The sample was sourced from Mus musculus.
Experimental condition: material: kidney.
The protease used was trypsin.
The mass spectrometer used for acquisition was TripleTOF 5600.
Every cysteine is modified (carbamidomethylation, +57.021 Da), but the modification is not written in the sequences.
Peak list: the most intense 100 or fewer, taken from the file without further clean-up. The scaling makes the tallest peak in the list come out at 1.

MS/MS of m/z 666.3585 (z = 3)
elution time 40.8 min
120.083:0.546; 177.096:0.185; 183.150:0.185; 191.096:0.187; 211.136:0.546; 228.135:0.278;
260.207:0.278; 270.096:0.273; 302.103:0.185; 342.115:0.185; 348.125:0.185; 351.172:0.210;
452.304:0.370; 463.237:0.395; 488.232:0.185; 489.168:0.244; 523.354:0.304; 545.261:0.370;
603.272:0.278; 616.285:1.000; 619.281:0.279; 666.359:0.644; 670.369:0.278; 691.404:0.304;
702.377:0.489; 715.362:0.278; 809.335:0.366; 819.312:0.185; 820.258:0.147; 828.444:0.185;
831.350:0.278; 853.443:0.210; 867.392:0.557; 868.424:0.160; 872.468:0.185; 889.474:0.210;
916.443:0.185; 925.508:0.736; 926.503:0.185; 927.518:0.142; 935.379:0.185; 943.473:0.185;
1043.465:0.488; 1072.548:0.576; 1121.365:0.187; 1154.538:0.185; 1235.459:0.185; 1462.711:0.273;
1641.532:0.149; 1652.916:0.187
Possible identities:
#1 KIPIVSSM(+15.99)AEPLVAGPDEK | 90%
Chemical formula: C88H149N21O29S; Intensity explained: 29%; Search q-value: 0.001; Observed mass: 1996.054 Da
Interpreted peaks:
ion	m/z
y6	616.285
y9	925.508
parent^3	666.359
y5	545.261
b13^2	691.404
internal VAG	228.135
y7	715.362
internal M(+15.99)AE	348.125
y4	488.232
y8	828.444
y9 M+1	926.503